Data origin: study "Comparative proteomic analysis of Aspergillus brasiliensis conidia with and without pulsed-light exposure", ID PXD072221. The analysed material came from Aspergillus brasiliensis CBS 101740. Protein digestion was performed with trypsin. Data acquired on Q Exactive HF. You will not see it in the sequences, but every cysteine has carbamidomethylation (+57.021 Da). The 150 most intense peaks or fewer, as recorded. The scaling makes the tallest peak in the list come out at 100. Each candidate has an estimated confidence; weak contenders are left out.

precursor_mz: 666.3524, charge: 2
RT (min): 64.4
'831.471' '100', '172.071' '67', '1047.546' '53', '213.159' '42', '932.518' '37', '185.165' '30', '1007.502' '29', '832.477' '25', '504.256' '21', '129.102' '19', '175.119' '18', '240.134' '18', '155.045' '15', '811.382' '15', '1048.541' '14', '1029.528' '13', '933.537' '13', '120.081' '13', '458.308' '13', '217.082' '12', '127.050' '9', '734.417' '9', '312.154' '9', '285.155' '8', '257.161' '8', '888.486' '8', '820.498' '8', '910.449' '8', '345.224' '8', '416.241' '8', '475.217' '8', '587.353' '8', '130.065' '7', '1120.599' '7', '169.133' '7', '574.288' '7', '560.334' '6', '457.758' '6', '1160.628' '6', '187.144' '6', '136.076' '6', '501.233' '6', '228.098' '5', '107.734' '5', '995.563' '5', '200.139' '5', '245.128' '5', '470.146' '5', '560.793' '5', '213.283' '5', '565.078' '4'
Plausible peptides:
* GNIDTPFELAVR | 99%
Modifications: none | Matched intensity: 59% | Backbone bonds with an ion: 9 of 11 | Source protein: Xylulose 5-phosphate/Fructose 6-phosphate phosphoketolase N-terminal domain-containing protein (ASPBRDRAFT_137379, A0A1L9U589) | Location: 738-749 | Measured neutral mass: 1330.690 Da | Residues whose order the peaks leave open: G1-N2, A10-V11
Explained peaks: immonium F (120.08), b(2)-NH3 (155.05), b(2) (172.07), y(1) (175.12), DT internal (217.08), PF internal (245.13), a(3) (257.16), b(3) (285.16), y(3) (345.22), y(7)^2 (416.24), y(8)-H2O^2 (457.76), y(4) (458.31), TPFE internal (475.22), b(5) (501.23), y(5) (587.35), y(6) (734.42), y(7) (831.47), y(7) iso1 (832.48), y(8) (932.52), y(9)-H2O (1029.53), y(9) (1047.55), y(9) iso1 (1048.54), y(10) (1160.63)